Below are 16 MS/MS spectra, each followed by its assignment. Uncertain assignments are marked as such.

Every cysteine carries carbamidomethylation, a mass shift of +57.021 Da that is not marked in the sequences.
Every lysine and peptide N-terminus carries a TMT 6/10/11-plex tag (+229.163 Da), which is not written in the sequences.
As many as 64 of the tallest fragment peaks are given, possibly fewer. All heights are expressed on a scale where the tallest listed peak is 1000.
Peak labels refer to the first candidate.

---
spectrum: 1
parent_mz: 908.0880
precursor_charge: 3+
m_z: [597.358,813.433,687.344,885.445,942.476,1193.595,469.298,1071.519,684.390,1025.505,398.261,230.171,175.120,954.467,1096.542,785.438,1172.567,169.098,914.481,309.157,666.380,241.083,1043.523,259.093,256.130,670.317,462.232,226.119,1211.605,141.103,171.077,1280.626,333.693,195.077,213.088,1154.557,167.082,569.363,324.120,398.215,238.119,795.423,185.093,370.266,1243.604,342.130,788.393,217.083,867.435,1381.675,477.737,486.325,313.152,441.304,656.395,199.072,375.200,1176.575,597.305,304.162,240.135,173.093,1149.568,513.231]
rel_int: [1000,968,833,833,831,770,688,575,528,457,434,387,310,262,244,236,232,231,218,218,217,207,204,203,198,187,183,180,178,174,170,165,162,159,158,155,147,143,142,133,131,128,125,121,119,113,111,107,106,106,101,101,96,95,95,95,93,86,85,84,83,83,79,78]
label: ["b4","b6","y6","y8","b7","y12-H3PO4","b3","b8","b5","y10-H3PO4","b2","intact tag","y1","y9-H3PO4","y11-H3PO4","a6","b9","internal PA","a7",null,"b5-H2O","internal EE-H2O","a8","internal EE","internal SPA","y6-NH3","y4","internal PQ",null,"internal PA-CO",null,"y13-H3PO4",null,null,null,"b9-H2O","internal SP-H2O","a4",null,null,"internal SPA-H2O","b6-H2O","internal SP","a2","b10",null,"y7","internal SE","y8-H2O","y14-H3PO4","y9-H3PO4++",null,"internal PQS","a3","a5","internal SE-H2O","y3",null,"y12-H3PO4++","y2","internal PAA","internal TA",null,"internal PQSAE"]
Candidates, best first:
1) PAAQSEEETATSPAAS(ph)PTPQSAER [firm, 98%]
Mods: phosphorylation on S16
Elemental formula: C106[13C]4H178N30[15N]O47P
Error: +3.2 ppm
Protein match: Eukaryotic translation initiation factor 3 subunit B (Eif3b, Q8JZQ9)
Species: Mus musculus
Measured neutral mass: 2721.242 Da
Stretches of unproven order: P1-A2, T11-S16, P19-Q20

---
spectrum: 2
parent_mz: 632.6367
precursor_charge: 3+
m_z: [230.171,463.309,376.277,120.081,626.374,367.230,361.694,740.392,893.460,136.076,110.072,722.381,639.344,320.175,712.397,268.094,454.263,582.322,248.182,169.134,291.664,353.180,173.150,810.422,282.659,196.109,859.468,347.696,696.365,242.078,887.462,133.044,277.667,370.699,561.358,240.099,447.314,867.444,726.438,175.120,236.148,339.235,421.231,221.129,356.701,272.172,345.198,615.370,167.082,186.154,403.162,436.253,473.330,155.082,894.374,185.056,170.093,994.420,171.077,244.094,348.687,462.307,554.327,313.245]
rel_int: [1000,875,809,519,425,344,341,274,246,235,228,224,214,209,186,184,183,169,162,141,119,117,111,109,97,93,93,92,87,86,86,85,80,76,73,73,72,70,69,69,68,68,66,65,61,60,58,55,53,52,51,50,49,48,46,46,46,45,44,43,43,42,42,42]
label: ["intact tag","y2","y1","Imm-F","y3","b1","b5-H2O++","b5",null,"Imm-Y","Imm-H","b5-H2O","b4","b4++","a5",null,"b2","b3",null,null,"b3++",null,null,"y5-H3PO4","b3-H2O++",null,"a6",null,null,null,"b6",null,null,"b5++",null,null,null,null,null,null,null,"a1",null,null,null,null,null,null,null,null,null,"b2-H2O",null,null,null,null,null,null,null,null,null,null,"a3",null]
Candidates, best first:
1) HSQGTFTS(ph)DYSK [fair, 75%]
2) HSQGTFT(ph)SDYSK [speculative, 20%]
Localization is not certain.
Protein match: Pro-glucagon (Gcg, P55095)
Species: Mus musculus
Measured neutral mass: 1894.888 Da

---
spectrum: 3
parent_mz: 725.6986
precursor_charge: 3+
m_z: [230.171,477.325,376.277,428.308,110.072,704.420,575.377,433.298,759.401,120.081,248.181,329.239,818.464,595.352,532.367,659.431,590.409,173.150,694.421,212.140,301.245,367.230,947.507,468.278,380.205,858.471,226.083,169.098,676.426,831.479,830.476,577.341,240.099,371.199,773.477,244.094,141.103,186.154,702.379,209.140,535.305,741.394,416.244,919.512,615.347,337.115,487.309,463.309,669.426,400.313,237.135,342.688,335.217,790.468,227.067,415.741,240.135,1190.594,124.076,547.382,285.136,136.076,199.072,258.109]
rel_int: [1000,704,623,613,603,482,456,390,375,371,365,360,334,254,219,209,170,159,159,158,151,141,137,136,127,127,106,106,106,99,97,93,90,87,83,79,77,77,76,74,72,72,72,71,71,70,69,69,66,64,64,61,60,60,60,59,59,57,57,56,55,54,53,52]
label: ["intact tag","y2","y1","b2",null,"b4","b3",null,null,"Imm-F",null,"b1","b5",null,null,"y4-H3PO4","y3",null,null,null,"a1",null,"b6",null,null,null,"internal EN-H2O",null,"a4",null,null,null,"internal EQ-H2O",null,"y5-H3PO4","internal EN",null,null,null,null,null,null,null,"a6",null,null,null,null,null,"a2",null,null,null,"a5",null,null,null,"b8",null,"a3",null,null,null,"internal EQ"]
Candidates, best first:
1) VVFENEQDNNS(ph)LTK [firm, 99%]
Mods: phosphorylation on S11
Elemental formula: C85[13C]8H150N21[15N]2O34P
Error: +3.6 ppm
Protein match: Bridge-like lipid transfer protein family member 1 (Bltp1, A2AAE1)
Species: Mus musculus
Measured neutral mass: 2174.074 Da
Stretches of unproven order: Q7-D8, N9-S11

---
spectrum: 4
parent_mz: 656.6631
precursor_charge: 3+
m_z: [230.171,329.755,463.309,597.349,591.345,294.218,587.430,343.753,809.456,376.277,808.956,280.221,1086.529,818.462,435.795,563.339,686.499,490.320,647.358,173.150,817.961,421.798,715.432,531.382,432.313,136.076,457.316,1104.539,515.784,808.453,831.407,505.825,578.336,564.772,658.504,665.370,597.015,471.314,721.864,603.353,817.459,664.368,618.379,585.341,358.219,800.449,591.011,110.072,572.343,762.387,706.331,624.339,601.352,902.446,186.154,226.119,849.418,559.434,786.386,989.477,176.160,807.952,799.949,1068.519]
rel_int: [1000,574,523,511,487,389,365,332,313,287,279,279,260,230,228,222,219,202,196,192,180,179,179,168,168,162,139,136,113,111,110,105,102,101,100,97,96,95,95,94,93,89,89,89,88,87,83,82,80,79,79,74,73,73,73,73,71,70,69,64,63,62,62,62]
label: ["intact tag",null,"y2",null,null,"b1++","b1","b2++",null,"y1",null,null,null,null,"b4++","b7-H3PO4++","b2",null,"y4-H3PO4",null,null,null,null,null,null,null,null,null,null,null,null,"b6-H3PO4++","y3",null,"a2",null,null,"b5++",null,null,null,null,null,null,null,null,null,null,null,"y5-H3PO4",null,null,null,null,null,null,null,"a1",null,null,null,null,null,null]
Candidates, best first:
1) KVPSAS(ph)DS(ph)DSK [good, 95%]
Mods: phosphorylation on S6 and phosphorylation on S8
Elemental formula: C69[13C]12H139N16[15N]3O32P2
Error: +2.7 ppm
Protein match: Hepatoma-derived growth factor-related protein 2 (Hdgfl2, Q3UMU9)
Species: Mus musculus
Measured neutral mass: 1966.967 Da
Stretches of unproven order: P3-S4, S6-S8

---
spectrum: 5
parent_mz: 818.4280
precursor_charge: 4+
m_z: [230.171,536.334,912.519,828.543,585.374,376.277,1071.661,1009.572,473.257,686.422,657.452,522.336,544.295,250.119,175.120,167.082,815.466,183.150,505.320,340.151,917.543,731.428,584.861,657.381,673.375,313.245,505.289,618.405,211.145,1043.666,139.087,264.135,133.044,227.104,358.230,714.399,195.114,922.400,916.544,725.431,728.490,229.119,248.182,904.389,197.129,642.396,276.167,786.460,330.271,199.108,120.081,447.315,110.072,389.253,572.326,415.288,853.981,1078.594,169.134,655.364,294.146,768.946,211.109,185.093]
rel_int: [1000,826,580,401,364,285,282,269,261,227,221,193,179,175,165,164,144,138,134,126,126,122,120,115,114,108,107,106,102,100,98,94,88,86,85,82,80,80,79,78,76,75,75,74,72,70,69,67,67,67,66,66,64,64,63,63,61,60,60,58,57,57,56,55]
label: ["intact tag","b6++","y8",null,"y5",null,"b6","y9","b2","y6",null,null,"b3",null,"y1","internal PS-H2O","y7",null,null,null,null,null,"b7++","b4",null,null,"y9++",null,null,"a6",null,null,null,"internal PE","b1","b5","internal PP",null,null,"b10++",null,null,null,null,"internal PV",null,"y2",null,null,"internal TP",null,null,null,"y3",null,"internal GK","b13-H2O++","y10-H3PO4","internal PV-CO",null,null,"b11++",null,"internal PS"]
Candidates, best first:
1) QDAIGKPPPSSTSAGNQS(ph)PPETPVLTR [fair, 80%]
2) QDAIGKPPPSSTS(ph)AGNQSPPETPVLTR [speculative, 10%]
3) QDAIGKPPPSST(ph)SAGNQSPPETPVLTR [speculative, 5%]
Localization is not certain.
Measured neutral mass: 3269.683 Da

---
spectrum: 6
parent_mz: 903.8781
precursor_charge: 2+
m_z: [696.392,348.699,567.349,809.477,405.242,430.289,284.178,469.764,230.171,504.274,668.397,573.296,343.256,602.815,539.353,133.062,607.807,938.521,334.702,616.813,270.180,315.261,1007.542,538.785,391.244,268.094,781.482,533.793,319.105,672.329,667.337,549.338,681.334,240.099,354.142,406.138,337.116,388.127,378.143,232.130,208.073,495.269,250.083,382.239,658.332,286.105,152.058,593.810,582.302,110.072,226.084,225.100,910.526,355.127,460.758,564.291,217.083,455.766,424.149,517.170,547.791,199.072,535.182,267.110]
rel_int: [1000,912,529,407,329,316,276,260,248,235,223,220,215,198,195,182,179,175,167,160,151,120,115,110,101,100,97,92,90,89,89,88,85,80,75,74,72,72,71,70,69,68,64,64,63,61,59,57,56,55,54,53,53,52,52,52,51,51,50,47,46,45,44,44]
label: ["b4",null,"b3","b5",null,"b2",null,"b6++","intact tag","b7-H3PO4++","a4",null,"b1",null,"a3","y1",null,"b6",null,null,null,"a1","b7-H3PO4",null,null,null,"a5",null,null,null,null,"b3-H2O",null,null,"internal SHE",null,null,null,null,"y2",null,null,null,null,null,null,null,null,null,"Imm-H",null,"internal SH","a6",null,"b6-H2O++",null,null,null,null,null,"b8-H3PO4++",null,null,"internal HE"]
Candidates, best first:
1) ISHELES(ph)SSS(ph)EVN [tentative, 45%]
2) ISHELES(ph)SS(ph)SEVN [speculative, 35%]
3) ISHELES(ph)S(ph)SSEVN [speculative, 5%]
4) ISHELESS(ph)SS(ph)EVN [speculative, 5%]
Localization is not certain.
Protein match: Osteopontin (Spp1, P10923)
Species: Mus musculus
Measured neutral mass: 1805.742 Da

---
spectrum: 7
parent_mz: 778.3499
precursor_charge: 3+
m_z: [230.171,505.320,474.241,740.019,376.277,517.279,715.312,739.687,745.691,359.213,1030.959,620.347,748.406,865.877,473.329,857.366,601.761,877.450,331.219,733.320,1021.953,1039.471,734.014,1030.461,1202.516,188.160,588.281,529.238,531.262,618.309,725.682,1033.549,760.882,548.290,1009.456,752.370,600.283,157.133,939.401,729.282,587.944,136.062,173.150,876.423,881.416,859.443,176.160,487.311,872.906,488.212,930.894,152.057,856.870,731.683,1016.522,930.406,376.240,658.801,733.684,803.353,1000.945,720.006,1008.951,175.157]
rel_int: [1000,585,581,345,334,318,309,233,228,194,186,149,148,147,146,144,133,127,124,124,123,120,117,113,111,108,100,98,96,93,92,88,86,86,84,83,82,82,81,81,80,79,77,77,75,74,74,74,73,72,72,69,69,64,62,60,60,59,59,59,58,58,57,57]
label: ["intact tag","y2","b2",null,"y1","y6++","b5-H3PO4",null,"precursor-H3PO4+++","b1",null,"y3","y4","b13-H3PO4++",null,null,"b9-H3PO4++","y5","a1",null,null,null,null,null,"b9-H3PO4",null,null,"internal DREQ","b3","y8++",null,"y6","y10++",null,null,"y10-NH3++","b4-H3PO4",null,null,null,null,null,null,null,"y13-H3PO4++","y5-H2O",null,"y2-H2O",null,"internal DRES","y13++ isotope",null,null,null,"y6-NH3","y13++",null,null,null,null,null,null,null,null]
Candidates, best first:
1) EDGS(ph)DRESDREQDEK [fair, 65%]
2) EDGSDRES(ph)DREQDEK [speculative, 30%]
Localization is not certain.
Protein match: Translocation protein SEC63 homolog (Sec63, Q8VHE0)
Species: Mus musculus
Measured neutral mass: 2332.028 Da

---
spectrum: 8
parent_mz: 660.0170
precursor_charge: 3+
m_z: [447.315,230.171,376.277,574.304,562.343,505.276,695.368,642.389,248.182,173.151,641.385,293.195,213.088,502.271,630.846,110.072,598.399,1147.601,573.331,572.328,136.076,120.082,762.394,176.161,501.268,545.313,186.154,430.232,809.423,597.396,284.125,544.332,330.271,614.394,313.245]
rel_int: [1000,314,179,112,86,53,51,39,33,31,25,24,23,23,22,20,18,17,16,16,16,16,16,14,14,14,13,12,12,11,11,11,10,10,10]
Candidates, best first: unassigned
Measured neutral mass: 1977.029 Da

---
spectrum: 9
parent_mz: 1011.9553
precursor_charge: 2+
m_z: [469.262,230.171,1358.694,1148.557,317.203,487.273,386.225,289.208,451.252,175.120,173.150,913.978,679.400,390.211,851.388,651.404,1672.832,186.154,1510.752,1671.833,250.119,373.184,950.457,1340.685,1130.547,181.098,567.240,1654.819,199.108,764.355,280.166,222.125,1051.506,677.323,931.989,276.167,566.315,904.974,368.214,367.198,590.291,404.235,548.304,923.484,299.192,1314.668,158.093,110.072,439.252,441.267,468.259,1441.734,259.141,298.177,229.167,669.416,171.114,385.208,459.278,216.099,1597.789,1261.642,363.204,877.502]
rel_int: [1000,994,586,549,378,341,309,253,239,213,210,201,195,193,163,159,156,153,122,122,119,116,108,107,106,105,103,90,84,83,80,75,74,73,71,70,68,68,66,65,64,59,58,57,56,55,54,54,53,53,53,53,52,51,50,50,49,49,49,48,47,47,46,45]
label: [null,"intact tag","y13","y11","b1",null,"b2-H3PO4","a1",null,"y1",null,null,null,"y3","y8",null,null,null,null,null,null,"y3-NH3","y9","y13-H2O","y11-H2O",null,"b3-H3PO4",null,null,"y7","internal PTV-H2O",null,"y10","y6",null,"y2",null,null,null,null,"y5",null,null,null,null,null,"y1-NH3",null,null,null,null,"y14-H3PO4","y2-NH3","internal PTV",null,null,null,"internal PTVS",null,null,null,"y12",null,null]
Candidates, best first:
1) SS(ph)T(ph)PLPTVSSSAENTR [fair, 80%]
2) S(ph)ST(ph)PLPTVSSSAENTR [speculative, 20%]
Localization is not certain.
Protein match: Lamina-associated polypeptide 2, isoforms alpha/zeta (Tmpo, Q61033)
Species: Mus musculus
Measured neutral mass: 2021.896 Da

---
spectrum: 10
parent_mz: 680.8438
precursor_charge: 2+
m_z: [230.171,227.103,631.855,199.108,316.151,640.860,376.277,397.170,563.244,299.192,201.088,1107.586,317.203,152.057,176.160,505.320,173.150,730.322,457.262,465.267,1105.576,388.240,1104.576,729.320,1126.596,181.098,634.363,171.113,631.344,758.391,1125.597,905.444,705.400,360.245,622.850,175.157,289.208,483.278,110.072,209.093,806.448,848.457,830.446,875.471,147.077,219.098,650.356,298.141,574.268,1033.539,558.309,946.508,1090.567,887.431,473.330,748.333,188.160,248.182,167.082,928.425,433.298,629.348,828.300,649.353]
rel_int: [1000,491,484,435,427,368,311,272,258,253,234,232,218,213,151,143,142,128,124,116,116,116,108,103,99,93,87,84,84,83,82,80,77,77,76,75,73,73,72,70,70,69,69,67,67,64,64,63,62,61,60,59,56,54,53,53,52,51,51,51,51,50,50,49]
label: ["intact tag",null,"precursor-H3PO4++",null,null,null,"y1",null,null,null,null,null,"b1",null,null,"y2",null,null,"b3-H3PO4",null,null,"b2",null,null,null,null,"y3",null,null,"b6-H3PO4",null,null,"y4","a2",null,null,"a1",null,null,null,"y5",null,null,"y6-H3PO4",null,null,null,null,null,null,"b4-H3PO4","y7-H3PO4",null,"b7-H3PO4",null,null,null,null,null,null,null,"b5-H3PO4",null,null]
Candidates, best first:
1) SAS(ph)TAEEK [good, 95%]
Mods: phosphorylation on S3
Elemental formula: C48[13C]8H96N11[15N]2O23P
Error: +3.1 ppm
Protein match: cGMP-inhibited 3',5'-cyclic phosphodiesterase 3B (Pde3b, Q61409)
Species: Mus musculus
Measured neutral mass: 1359.673 Da
Stretches of unproven order: none

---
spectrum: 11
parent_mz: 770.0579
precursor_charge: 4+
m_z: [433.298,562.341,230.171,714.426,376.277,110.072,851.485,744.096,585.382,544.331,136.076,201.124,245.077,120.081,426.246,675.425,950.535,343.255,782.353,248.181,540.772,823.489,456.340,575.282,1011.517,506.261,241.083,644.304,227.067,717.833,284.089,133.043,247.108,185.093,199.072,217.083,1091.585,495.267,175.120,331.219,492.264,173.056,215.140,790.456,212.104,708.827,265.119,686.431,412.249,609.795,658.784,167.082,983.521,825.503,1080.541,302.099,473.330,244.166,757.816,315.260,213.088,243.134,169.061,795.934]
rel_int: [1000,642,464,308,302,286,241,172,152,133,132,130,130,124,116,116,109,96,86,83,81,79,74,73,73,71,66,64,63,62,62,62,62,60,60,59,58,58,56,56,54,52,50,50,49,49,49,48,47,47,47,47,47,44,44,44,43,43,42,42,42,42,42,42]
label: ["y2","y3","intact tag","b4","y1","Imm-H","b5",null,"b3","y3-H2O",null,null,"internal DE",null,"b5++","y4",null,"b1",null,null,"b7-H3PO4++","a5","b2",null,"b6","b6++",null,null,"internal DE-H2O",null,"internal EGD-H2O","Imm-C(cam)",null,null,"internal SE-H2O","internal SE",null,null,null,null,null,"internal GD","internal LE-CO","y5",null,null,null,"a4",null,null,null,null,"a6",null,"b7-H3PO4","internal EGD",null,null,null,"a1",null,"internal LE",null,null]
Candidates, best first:
1) LLEEHCS(ph)S(ph)S(ph)SEEEGDEDLEGK [speculative, 30%]
2) LLEEHCS(ph)SS(ph)S(ph)EEEGDEDLEGK [speculative, 30%]
3) LLEEHCS(ph)S(ph)SS(ph)EEEGDEDLEGK [speculative, 30%]
4) LLEEHCSS(ph)S(ph)S(ph)EEEGDEDLEGK [speculative, 5%]
Localization is not certain.
Measured neutral mass: 3076.202 Da

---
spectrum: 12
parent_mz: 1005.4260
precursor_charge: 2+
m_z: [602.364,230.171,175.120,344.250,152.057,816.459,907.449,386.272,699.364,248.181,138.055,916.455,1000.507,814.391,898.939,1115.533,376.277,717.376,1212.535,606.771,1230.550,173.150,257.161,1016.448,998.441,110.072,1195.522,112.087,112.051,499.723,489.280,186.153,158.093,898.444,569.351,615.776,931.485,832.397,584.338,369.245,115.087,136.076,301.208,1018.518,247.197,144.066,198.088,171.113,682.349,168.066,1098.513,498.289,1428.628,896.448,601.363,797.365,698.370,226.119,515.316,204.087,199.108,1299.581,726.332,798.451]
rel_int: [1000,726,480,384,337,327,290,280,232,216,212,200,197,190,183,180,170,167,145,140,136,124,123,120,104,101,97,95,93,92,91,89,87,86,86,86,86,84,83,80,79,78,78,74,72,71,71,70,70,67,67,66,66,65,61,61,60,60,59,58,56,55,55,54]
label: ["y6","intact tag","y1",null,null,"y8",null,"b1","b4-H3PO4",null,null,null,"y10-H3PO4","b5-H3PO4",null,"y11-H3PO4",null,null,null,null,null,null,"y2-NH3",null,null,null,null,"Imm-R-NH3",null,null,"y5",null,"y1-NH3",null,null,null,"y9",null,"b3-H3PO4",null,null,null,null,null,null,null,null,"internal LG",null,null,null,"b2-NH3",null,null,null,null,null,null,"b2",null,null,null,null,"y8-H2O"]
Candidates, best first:
1) RES(ph)DDS(ph)DVDLGSAVR [firm, 98%]
Mods: phosphorylation on S3 and phosphorylation on S6
Elemental formula: C71[13C]4H127N22[15N]O37P2
Error: +1.6 ppm
Protein match: Transcription termination factor 1 (Ttf1, Q62187)
Species: Mus musculus
Measured neutral mass: 2008.837 Da
Stretches of unproven order: S3-S6, V8-D9, G11-V14

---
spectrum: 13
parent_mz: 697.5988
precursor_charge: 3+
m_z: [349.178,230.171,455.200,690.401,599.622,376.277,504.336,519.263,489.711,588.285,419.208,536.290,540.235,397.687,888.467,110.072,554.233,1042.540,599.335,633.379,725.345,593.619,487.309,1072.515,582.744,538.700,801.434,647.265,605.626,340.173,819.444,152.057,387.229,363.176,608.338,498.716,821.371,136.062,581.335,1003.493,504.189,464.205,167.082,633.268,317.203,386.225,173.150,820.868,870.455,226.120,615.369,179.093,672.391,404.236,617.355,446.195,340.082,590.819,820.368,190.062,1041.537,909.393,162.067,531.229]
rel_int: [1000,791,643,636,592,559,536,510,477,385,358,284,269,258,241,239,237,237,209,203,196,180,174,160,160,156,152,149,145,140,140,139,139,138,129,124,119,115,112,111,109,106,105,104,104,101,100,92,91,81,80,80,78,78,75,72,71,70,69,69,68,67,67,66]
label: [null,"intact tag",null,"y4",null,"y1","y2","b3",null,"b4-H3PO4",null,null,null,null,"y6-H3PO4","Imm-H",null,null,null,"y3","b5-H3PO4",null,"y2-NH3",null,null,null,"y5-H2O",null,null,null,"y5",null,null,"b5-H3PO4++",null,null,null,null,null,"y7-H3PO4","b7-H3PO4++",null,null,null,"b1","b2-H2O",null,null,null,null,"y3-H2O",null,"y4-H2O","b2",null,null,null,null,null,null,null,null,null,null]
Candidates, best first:
1) SSDS(ph)HS(ph)DS(ph)EGEQK [firm, 99%]
Mods: phosphorylation on S4, phosphorylation on S6 and phosphorylation on S8
Elemental formula: C68[13C]8H124N19[15N]2O41P3
Error: +2.9 ppm
Protein match: WW domain-binding protein 4 (Wbp4, Q61048)
Species: Mus musculus
Measured neutral mass: 2089.775 Da
Stretches of unproven order: S4-S8

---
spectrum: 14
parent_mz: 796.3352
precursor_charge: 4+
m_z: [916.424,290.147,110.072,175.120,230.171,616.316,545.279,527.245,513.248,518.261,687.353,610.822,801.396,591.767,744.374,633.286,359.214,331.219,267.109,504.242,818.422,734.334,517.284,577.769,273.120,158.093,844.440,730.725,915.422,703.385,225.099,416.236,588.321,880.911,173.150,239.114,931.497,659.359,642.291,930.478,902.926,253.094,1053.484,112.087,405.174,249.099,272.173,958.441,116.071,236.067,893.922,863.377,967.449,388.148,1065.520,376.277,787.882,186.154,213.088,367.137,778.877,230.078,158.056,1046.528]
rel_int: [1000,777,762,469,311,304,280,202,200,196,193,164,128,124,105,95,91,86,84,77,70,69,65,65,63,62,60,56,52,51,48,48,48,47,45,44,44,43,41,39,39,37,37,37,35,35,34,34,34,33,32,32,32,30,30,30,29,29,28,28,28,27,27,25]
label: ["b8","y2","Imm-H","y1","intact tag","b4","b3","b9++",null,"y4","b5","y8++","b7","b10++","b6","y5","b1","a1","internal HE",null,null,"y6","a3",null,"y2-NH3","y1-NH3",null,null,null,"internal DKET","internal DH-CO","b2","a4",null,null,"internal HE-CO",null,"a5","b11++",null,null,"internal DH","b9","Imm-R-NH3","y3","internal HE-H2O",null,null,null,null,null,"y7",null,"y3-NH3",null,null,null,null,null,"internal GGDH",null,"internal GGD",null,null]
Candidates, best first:
1) EGEAAGGDHETES(ph)TS(ph)DKETDIDDR [tentative, 40%]
2) EGEAAGGDHETES(ph)T(ph)SDKETDIDDR [speculative, 25%]
3) EGEAAGGDHETEST(ph)S(ph)DKETDIDDR [speculative, 15%]
4) EGEAAGGDHET(ph)ES(ph)TSDKETDIDDR [speculative, 5%]
Localization is not certain.
Protein match: Phosphatidate cytidylyltransferase 1 (Cds1, P98191)
Species: Mus musculus
Measured neutral mass: 3181.312 Da

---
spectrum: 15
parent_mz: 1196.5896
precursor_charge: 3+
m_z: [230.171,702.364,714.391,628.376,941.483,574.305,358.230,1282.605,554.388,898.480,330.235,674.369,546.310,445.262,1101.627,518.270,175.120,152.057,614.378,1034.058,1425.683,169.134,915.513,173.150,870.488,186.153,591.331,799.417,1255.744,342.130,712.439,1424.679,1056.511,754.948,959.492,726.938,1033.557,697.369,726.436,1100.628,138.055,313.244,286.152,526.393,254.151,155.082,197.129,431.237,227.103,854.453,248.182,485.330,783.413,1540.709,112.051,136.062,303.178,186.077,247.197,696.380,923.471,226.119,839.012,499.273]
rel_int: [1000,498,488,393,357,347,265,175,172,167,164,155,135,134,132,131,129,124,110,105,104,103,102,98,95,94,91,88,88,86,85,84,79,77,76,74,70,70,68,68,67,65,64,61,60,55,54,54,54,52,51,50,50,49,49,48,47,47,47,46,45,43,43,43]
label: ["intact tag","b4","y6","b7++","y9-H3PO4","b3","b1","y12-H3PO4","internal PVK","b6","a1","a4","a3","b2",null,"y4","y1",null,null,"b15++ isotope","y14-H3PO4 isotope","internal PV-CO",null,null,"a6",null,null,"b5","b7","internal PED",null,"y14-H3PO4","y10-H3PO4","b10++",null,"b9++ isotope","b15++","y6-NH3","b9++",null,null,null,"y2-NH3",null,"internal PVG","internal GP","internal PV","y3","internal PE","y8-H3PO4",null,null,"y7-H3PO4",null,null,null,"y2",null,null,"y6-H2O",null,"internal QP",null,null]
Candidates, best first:
1) QSEQPVKPVGPVMDDAAPEDSAS(ph)PVSQQR [firm, 99%]
Mods: phosphorylation on S23
Elemental formula: C143[13C]8H246N39[15N]2O55PS
Error: +2.5 ppm
Protein match: TP53-binding protein 1 (Tp53bp1, P70399)
Species: Mus musculus
Measured neutral mass: 3586.747 Da
Stretches of unproven order: P8-V9, P11-D15, A16-S23, P24-V25

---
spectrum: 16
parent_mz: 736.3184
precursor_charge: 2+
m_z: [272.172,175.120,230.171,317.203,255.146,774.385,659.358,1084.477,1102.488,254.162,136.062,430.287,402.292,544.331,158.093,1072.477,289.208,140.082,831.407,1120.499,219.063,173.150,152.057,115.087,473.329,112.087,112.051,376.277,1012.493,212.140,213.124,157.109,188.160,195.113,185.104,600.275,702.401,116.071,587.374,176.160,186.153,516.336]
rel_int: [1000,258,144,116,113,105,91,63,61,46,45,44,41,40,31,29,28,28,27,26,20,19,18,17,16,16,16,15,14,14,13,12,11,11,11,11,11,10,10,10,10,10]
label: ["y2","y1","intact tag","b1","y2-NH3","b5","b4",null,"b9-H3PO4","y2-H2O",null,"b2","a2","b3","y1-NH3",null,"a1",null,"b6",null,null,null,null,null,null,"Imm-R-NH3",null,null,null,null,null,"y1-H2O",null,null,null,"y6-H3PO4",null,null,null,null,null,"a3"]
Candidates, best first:
1) SINDDGSS(ph)DPR [tentative, 50%]
2) SINDDGS(ph)SDPR [tentative, 45%]
Localization is not certain.
Protein match: Atrophin-1 (Atn1, O35126)
Species: Mus musculus
Measured neutral mass: 1470.622 Da

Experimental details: The sample was obtained from Mus musculus.